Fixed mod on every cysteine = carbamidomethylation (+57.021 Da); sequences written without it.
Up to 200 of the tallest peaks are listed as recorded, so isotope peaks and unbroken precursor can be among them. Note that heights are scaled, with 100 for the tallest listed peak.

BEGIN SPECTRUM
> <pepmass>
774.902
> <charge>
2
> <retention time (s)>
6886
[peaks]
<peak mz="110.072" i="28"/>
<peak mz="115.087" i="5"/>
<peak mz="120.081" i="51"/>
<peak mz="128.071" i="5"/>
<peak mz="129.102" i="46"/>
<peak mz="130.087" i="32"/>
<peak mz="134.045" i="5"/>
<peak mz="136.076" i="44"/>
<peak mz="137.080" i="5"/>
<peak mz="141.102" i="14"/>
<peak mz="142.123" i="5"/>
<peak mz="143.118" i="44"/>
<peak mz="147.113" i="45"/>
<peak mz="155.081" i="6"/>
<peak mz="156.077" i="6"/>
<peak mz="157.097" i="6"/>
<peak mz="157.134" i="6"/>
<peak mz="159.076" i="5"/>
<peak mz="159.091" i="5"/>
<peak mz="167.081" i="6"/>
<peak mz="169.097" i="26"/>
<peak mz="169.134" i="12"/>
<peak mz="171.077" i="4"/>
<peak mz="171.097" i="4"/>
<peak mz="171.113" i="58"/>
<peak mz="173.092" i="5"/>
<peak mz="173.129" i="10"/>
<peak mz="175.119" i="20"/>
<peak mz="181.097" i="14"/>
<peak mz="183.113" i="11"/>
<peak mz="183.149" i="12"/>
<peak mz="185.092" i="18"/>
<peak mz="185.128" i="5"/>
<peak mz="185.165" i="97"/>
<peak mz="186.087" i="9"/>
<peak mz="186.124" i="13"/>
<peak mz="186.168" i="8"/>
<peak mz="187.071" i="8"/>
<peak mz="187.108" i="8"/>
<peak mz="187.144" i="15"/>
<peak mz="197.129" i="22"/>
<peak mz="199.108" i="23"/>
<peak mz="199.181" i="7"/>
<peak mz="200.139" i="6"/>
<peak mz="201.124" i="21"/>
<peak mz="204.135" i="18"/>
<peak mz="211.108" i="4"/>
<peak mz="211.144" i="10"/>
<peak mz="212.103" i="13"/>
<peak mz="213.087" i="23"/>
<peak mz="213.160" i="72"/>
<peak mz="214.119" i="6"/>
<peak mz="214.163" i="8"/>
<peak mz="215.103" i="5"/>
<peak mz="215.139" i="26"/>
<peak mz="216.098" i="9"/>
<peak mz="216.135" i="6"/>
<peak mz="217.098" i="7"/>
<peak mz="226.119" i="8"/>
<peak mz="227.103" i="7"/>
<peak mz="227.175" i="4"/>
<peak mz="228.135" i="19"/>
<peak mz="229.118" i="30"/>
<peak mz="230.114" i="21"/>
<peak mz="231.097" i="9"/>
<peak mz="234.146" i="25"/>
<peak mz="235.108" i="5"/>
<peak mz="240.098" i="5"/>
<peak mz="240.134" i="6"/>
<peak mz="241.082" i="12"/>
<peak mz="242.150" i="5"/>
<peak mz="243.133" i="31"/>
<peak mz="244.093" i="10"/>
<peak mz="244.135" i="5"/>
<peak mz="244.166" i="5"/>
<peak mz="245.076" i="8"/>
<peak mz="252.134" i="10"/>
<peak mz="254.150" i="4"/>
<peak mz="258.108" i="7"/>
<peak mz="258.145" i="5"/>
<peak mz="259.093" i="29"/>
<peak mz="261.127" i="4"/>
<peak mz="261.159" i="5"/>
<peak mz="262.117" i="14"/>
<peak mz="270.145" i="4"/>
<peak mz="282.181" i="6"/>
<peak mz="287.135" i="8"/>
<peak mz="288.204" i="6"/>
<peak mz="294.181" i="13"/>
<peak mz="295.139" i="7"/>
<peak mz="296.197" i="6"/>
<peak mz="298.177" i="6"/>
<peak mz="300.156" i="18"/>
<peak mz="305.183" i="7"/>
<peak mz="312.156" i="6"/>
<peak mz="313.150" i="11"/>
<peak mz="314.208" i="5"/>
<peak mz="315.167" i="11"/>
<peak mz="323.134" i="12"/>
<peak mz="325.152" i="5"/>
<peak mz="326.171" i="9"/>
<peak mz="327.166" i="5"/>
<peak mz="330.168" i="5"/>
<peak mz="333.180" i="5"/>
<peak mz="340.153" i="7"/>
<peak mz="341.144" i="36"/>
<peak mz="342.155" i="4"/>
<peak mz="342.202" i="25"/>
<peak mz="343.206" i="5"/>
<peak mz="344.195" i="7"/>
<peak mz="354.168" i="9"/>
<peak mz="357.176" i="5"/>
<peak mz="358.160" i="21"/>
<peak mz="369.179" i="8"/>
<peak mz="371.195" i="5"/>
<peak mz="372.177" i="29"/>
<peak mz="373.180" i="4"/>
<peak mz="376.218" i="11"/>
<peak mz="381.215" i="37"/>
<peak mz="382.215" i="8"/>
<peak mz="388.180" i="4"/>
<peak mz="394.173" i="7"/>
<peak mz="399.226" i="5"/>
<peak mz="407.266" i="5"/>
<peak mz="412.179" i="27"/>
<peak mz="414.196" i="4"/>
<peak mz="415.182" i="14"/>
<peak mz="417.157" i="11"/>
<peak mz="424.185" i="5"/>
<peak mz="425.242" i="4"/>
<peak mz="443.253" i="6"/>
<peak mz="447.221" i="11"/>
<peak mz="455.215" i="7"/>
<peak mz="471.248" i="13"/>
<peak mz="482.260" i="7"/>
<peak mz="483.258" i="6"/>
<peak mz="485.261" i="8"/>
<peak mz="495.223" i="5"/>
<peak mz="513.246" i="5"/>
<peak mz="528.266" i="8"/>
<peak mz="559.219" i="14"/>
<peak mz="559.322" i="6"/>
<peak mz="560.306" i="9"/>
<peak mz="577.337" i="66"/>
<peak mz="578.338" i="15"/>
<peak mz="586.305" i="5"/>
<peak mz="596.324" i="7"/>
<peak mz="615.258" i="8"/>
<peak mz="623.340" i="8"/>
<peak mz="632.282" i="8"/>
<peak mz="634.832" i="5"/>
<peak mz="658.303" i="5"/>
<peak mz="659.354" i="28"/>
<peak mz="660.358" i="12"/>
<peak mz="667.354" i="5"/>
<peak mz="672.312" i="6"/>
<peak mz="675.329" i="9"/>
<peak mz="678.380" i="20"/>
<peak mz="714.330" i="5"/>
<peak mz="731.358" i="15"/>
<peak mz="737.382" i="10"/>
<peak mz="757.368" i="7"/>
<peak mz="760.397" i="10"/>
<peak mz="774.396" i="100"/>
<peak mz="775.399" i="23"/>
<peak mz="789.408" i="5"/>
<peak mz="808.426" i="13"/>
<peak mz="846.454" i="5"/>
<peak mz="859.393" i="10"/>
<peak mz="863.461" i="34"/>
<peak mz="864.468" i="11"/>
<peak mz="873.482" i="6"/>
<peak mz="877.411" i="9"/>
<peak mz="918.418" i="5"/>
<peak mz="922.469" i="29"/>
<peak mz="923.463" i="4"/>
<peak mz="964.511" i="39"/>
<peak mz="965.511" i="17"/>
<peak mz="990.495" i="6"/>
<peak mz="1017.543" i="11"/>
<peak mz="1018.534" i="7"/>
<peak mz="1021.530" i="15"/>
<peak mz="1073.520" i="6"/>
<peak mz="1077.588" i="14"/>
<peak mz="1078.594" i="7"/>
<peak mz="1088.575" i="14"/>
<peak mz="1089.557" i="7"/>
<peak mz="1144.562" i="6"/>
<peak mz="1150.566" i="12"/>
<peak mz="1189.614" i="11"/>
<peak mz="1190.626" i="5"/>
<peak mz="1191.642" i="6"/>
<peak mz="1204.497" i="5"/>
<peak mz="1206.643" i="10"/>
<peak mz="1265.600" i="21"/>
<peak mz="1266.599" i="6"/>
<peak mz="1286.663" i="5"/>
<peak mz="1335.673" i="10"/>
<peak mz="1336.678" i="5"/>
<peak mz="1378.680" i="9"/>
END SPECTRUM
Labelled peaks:
120.08,immonium F
129.10,y1-H2O
130.09,y1-NH3
143.12,a2
147.11,y1
171.11,b2
294.18,y2
312.16,int(SEL-H2O)
330.17,int(SEL)
340.15,int(IDE-H2O)
358.16,int(IDE)
381.22,b4-H2O
382.22,b4-H2O iso1
399.23,b4
407.27,y3
414.20,int(EVNA)
528.27,b5
623.34,y5
737.38,y6
808.43,y7
922.47,y8
1021.53,y9
1150.57,y10
1265.60,y11
1266.60,y11 iso1
1378.68,y12
Candidate peptides:
  AVIDEVNANSELFK | near certain
Mods: none
Backbone bonds with an ion: 11 of 13
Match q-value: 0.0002
Protein's organism: Caenorhabditis elegans
Observed mass: 1547.789 Da
Residues whose order the peaks leave open: A1-V2, S10-E11

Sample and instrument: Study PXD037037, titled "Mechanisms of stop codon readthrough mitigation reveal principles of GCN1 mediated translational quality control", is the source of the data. The study's record names Caenorhabditis elegans and Homo sapiens. enzyme=trypsin. Spectra from Q Exactive HF, fragmentation method HCD.